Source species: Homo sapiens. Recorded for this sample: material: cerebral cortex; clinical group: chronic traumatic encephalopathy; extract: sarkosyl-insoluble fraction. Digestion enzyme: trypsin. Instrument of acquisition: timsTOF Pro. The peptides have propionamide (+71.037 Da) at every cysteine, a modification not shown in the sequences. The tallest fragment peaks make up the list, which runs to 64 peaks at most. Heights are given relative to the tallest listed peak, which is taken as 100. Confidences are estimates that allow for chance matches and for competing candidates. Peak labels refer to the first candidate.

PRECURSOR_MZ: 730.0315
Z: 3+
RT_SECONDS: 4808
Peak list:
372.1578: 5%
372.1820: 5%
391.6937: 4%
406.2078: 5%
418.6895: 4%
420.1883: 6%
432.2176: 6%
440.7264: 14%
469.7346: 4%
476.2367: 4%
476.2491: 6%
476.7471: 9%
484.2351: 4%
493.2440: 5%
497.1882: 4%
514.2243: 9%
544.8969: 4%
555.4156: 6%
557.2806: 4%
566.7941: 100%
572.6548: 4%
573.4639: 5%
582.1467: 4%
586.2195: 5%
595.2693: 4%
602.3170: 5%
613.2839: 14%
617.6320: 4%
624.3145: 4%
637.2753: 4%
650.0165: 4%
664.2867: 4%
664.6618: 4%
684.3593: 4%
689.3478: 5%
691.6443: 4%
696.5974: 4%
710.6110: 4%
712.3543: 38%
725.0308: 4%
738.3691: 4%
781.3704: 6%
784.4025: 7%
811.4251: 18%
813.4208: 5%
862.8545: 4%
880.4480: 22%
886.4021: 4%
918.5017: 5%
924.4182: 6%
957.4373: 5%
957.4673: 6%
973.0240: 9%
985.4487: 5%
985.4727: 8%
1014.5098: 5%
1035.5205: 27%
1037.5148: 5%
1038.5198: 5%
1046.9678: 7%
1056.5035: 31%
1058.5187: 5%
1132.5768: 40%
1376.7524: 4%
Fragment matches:
| m/z | ion |
|---|---|
| 784.4025 | y(6) |
| 469.7346 | y(8)^2 +T[Dehydrated]A |
| 1035.5205 | y(9) +P |
| 1132.5768 | y(10) +P |
| 566.7941 | y(10)^2 |
| 602.3170 | y(11)^2 +A |
| 689.3478 | y(12)^2 +C |
| 664.6618 | y(18)^3 |
| 484.2351 | b(5) |
| 613.2839 | b(6) +E |
| 712.3543 | b(7) +V |
| 811.4251 | b(8) +V |
| 985.4727 | b(9) +C |
| 1056.5035 | b(10) +A |
| 595.2693 | b(6)-18 |
| 684.3593 | a(7) |
| 957.4673 | a(9) |
Best candidate: VPADTEVVCAPPT[Dehydrated]AYIDFAR (confidence 0.35)
Measured neutral mass: 2187.073 Da